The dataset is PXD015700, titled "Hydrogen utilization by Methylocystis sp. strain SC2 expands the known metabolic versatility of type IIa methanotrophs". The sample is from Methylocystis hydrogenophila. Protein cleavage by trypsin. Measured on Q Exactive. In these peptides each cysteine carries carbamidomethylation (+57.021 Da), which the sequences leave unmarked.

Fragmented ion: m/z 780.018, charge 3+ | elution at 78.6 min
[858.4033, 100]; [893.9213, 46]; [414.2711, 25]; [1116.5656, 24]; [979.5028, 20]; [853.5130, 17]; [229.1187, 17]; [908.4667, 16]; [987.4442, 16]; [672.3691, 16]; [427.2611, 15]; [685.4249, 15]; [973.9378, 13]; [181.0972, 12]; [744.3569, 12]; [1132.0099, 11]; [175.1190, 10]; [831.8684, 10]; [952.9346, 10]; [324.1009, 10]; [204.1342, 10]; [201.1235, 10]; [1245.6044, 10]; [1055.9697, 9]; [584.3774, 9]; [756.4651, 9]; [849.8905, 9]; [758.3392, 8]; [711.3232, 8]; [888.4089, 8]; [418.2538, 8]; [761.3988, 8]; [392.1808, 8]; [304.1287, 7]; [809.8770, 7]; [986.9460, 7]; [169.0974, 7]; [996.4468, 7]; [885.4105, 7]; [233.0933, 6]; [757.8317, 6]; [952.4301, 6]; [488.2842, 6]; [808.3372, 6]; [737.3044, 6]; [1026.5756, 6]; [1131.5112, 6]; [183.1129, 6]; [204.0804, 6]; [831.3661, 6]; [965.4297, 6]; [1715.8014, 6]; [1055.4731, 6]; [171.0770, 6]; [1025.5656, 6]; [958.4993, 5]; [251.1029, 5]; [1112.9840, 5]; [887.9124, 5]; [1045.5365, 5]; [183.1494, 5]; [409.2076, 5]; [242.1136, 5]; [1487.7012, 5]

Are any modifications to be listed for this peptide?
No modification to report.

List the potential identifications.
LDYCAPMNQEHAFCLAIER (0.99)

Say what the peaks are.
169.0974 = internal AP | 175.1190 = y1+ | 201.1235 = a2+ | 229.1187 = b2+ | 324.1009 = internal YC | 392.1808 = b3+ | 488.2842 = y4+ | 737.3044 = internal PMNQEH | 744.3569 = y12++ | 761.3988 = y6+ | 809.8770 = y13++ | 849.8905 = y14-NH3++ | 858.4033 = y14++ | 885.4105 = y15-NH3++ | 893.9213 = y15++ | 908.4667 = y7+ | 965.4297 = y16-NH3++ | 973.9378 = y16++ | 979.5028 = y8+ | 1055.4731 = y17++ | 1055.9697 = y17++ isotope | 1112.9840 = y18++ | 1116.5656 = y9+ | 1245.6044 = y10+ | 1487.7012 = y12+ | 1715.8014 = y14+

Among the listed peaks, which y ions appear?
y1, y4, y6, y7, y8, y9, y10, y12, y13, y14, y15, y16, y17 and y18.

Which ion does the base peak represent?
The signal at m/z 858.4033 corresponds to y14++, namely the last 14 residues (PMNQEHAFCLAIER), charge 2+.

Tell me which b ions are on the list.
b2 and b3.

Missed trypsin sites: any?
No.